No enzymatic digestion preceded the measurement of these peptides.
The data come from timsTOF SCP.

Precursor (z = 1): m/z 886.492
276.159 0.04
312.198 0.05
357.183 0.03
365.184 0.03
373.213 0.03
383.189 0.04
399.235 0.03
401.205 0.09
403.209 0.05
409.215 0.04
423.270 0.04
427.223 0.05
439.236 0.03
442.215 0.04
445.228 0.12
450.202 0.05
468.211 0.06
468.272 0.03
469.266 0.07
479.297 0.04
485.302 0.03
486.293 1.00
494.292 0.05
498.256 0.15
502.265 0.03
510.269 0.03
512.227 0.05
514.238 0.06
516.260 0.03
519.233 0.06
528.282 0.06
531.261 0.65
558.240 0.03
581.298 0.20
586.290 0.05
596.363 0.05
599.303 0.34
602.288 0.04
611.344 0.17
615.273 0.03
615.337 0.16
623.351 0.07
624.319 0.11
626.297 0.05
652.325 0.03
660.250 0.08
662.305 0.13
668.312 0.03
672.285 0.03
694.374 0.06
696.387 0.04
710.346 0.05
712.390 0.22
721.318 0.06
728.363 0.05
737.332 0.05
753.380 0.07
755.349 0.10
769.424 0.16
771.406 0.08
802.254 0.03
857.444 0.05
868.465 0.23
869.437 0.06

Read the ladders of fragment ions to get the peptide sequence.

The precursor has m/z 886.492 and charge 1+, which gives a neutral mass of 885.485 Da.

y-ion ladder, read starting at the C-terminus, from H2O plus a proton (19.018):
y ion 276.159: +257.141 = a gap consistent with E + K, or R + T
y ion 486.293: +210.134 = a gap consistent with L/I + P
y ion 615.337: +129.044 = E
What remains between the final y ion and the whole peptide (MH+)? 271.15 = a gap (residues unknown)

b series, reading in from the N-terminus, initial value a proton (1.007):
b ion 401.205: +400.198 = a gap (residues unknown)
b ion 498.256: +97.051 = P
b ion 611.344: +113.088 = L/I
b ion 712.390: +101.046 = T
b ion 769.424: +57.034 = G
Whole peptide (MH+, less water) minus the last b ion: 99.06 = V

Together the steps give [271.15]EPLTGV, with each open stretch written as its mass. Read L as L or I.

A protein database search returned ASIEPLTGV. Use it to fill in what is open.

The gap of 271.15 is ASI, calculated 271.153.
The whole peptide comes to 885.481 Da, against 885.485 measured.

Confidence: very strong
Fragment annotation: 276.159 = y3, 486.293 = y5, 615.337 = y6, 401.205 = b4, 498.256 = b5, 611.344 = b6, 712.390 = b7, 769.424 = b8, 383.189 = b4-H2O, 694.374 = b7-H2O, 373.213 = a4, 312.198 = internal PLT, 427.223 = internal SIEP